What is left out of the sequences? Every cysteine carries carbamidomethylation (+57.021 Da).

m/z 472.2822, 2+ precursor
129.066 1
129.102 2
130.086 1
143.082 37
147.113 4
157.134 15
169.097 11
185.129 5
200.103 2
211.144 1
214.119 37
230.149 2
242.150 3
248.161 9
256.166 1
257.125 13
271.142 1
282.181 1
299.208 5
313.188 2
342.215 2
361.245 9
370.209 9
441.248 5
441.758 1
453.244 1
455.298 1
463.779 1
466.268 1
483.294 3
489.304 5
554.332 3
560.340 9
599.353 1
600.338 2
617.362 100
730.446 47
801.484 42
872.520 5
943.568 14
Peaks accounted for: 617.36 y6, 730.45 y7, 801.48 y8, 214.12 b3, 143.08 b2, 157.13 int. AL-CO, 257.13 int. GAQ, 370.21 int. LGAQ, 248.16 y2, 361.25 y3, 560.34 y5, 185.13 int. AL, 872.52 y9, 489.30 y4, 147.11 y1, 242.15 int. QI, 313.19 int. AQI, 200.10 int. AQ, 129.10 y1-H2O, 230.15 y2-H2O, 600.34 y6-NH3, 256.17 int. AAL, 130.09 y1-NH3, 129.07 int. GA, 599.35 y6-H2O
ID: AAALGAQITK (confident)
Mods: none
Elemental formula: C41H74N12O13
Precursor mass error: +0.0 ppm
Protein: Bifunctional glutamate/proline--tRNA ligase (LOC113498448, A0A7E5W0U1)
Protein positions: 1104-1113
Species: Trichoplusia ni
Neutral mass: 942.550 Da
Order not shown by the fragments: none

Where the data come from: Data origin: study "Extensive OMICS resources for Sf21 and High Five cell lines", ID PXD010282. Species listed for the study: Spodoptera frugiperda and Trichoplusia ni. Experimental condition: strain: High Five; material: cells; extract: tryptic peptides, high pH reversed-phase prefractionated; method: MaxQuant Andromeda peak list, HCD FTMS. The peptides come from proteins digested with trypsin. Fragments with a clear isotope pattern were recalculated as singly charged ions.